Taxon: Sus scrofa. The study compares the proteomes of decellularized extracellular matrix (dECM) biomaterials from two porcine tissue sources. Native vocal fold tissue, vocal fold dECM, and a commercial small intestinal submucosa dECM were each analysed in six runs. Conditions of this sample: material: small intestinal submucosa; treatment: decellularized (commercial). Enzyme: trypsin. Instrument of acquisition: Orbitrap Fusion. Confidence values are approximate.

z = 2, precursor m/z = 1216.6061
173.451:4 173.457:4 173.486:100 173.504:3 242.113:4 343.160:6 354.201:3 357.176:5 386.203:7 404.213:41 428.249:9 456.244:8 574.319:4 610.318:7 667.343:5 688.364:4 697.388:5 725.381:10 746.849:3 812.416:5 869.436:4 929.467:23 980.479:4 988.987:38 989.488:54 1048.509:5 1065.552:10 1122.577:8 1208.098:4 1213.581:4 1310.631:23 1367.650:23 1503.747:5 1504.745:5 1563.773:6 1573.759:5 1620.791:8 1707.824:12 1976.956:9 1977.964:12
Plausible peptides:
* GEVGLP(ox)GVSGPVGP(ox)P(ox)GNP(ox)GANGLP(ox)GAK (doubtful, 30%)
Matched peaks: 989.488 (y22^2+ iso1), 988.987 (y22^2+), 1367.650 (y15), 1310.631 (y14), 1977.964 (y22 iso1), 1707.824 (y19), 725.381 (b8), 1065.552 (b12), 1976.956 (y22), 428.249 (a5), 1620.791 (y18), 1122.577 (b13), 456.244 (b5), 1563.773 (y17), 343.160 (b4), 697.388 (a8), 357.176 (int P(ox)GVS), 812.416 (b9), 1208.098 (parent-NH3^2+), 980.479 (y22-NH3^2+), 242.113 (int SGP), 869.436 (b10)